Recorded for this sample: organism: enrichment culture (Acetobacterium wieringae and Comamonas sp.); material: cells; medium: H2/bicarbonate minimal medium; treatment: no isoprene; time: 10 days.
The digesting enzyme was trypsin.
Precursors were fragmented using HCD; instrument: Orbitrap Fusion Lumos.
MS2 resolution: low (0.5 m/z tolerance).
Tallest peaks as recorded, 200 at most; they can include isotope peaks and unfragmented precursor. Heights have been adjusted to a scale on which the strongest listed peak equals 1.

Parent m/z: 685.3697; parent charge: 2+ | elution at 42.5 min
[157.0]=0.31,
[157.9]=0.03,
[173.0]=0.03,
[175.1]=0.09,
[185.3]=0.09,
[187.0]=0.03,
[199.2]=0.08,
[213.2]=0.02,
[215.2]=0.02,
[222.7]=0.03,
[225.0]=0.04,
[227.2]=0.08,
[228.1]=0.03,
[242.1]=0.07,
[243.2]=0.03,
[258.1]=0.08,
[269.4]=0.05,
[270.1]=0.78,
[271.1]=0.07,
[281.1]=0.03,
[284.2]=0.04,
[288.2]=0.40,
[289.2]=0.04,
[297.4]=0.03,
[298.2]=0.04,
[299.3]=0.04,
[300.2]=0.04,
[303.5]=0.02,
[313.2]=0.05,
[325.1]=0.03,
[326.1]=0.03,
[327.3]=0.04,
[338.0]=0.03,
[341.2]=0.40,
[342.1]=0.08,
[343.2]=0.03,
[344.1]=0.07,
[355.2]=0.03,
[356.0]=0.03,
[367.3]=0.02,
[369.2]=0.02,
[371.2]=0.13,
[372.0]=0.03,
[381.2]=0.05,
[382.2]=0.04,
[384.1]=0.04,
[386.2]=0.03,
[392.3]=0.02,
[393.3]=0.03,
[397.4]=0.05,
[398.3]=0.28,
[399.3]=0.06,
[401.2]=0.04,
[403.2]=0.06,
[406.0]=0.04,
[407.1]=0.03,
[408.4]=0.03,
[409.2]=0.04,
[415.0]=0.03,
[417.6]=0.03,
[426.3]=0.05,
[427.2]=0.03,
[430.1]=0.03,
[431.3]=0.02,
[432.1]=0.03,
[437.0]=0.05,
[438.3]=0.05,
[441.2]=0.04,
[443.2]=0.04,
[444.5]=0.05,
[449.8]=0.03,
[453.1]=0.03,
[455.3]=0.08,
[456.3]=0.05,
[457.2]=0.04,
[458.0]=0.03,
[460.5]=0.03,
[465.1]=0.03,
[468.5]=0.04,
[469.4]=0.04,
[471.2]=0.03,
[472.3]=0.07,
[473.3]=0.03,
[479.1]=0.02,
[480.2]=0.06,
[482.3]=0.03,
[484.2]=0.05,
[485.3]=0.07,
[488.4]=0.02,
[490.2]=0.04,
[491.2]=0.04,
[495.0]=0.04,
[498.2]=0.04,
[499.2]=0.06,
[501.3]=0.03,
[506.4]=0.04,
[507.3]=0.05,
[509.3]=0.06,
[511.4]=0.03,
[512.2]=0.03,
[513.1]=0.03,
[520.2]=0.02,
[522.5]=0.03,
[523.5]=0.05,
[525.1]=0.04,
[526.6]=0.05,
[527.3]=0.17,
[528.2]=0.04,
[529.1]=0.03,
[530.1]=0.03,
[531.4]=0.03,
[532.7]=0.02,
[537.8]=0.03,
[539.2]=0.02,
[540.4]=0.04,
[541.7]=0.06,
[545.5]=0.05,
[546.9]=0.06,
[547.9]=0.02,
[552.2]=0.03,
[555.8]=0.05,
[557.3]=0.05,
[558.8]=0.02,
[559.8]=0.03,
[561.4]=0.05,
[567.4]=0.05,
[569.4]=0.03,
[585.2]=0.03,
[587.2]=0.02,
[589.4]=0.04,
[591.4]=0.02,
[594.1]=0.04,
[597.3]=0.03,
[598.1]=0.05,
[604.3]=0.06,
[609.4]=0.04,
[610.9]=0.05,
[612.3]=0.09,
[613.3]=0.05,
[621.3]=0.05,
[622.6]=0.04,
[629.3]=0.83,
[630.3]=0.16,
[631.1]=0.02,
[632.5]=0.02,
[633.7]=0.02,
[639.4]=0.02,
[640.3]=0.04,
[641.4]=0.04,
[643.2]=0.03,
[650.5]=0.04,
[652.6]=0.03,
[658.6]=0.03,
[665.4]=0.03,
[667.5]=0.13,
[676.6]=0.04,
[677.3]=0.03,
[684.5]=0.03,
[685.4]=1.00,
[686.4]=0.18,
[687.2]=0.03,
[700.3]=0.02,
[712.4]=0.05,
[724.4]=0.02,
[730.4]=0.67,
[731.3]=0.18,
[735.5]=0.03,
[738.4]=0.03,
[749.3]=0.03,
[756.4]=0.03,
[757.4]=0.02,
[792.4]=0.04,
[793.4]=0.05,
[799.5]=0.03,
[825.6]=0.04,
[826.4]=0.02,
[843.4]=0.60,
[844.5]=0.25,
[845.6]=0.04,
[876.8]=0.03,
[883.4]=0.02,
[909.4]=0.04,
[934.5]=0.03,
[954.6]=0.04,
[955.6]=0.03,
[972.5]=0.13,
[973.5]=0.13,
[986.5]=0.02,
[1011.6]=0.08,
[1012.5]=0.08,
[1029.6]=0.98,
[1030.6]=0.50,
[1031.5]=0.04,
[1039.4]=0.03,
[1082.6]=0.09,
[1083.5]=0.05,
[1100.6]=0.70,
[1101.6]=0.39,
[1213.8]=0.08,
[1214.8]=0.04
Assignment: [Carbamyl]-LLAGELTPEDLR
Est. probability: 0.85
Formula: C59H100N16O21 | Mass error: -0.0 ppm | Matched intensity: 52% | Bonds covered: 10 of 11 | Neutral mass: 1368.725 Da | Residues the ladder does not order: P8-E9
Annotation: 157.0: b1 | 175.1: y1 | 270.1: b2 | 288.2: y2 | 313.2: a3 | 341.2: b3 | 398.3: b4 | 399.3: b4 iso1 | 403.2: y3 | 509.3: b5-H2O | 527.3: b5 | 528.2: b5 iso1 | 612.3: y5-NH3 | 613.3: y5-NH3 iso1 | 629.3: y5 | 630.3: y5 iso1 | 712.4: y6-H2O | 730.4: y6 | 731.3: y6 iso1 | 843.4: y7 | 844.5: y7 iso1 | 972.5: y8 | 1011.6: y9-H2O | 1029.6: y9 | 1030.6: y9 iso1 | 1082.6: b10 | 1100.6: y10 | 1101.6: y10 iso1 | 1213.8: y11 | 1214.8: y11 iso1